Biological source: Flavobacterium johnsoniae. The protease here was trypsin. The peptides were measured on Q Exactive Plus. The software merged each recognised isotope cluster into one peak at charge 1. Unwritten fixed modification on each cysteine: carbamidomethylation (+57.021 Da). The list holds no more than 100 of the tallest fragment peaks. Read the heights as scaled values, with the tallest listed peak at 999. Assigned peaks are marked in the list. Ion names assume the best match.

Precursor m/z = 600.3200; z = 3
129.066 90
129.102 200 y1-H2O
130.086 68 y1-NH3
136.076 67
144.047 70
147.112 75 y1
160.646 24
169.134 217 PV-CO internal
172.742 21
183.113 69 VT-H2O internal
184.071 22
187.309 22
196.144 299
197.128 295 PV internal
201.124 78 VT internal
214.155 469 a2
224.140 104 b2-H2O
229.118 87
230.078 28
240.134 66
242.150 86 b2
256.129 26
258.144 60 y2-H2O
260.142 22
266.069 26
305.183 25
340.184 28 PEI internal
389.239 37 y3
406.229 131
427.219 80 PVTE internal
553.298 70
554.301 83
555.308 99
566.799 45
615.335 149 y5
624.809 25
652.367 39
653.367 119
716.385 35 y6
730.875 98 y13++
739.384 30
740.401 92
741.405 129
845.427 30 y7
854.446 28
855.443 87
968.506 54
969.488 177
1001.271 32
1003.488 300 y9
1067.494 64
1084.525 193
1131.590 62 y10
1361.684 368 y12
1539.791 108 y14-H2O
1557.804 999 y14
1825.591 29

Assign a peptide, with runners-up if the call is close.
#1 QIPVTEKGTETPEIEK | 0.99

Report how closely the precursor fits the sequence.
By calculation the m/z is 600.3193, which means an error of +1.2 ppm.

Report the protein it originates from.
5'-nucleotidase, C-terminal domain (SAMN05444388_104104, A0A1M5MA65), residues 40 to 55.